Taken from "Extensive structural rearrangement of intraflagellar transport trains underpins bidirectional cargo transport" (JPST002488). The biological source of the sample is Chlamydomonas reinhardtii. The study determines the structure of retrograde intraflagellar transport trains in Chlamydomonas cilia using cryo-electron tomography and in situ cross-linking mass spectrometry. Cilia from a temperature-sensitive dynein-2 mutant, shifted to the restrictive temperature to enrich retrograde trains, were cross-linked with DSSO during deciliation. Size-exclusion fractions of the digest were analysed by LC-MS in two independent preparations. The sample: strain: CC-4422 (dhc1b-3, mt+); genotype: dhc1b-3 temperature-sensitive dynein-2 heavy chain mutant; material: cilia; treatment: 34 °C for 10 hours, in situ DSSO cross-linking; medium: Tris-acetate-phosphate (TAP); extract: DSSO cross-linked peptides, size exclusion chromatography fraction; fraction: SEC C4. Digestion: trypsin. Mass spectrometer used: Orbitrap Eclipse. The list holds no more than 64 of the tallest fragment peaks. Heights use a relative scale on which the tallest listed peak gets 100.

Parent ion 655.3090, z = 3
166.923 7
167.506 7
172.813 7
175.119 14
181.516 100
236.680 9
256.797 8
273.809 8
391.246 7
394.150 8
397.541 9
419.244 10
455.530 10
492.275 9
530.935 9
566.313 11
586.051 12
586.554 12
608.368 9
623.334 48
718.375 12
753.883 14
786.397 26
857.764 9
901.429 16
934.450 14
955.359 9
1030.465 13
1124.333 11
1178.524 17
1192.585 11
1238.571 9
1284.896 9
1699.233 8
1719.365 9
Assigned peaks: 175.119 = y(1) | 419.244 = y(3) | 566.313 = y(4) | 623.334 = y(5) | 718.375 = b(6) | 786.397 = y(6) | 901.429 = y(7) | 934.450 = b(8) | 1030.465 = y(8) | 1178.524 = b(10)
Likeliest peptide: KPTVEYSEEDYGFLMR, probability 99%
Elemental formula: C88H130N20O29S
Theoretical neutral mass: 1962.9033 Da
Mass error: +0.9 ppm
Matched intensity: 36%
Bonds covered: 8 of 15
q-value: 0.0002
Taxon: Chlamydomonas reinhardtii
Neutral mass: 1962.905 Da